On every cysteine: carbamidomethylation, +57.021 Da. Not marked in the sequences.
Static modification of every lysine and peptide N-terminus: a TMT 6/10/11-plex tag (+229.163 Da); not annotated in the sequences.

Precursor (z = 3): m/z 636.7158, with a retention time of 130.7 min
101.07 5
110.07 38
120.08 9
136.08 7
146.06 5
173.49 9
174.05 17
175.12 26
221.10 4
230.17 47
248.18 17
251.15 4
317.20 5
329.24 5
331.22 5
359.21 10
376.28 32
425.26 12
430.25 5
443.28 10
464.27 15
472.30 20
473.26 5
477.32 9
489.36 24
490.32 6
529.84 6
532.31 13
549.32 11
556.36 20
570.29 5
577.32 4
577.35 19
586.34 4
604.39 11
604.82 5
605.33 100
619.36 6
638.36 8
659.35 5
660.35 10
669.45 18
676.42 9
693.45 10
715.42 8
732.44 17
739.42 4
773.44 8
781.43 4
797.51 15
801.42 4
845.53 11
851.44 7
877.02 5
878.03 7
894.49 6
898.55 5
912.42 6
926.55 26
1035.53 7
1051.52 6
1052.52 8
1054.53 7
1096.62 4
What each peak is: {"Imm-Q": 101.07, "Imm-H": 110.07, "intact tag": 230.17, "b1": 329.24, "y1": 376.28, "b2": 443.28, "y2": 489.36, "b7^2": 532.31, "b3": 556.36, "y3": 604.39, "b4": 669.45, "y4-NH3": 715.42, "y4": 732.44, "b5": 797.51, "y5": 845.53, "a6": 898.55, "b6": 926.55}
Candidate: VNLLQEHLQDLK
Conf.: 99%
PTMs: only the fixed ones | Chemical formula: C80[13C]8H148N20[15N]2O24 | Monoisotopic mass: 1907.1246 Da | Share of listed intensity explained: 39% | Bond coverage: 11 of 11 | Neutral mass: 1907.126 Da

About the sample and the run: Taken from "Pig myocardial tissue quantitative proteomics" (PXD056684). Species of origin: Sus scrofa domesticus. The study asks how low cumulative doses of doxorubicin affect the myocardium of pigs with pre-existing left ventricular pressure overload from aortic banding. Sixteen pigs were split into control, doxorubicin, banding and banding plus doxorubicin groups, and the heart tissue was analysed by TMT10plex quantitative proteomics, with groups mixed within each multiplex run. Sample conditions: strain: Large White; material: myocardial tissue. Proteolysis: trypsin. The instrument in this experiment was Orbitrap Fusion; ions were fragmented by HCD.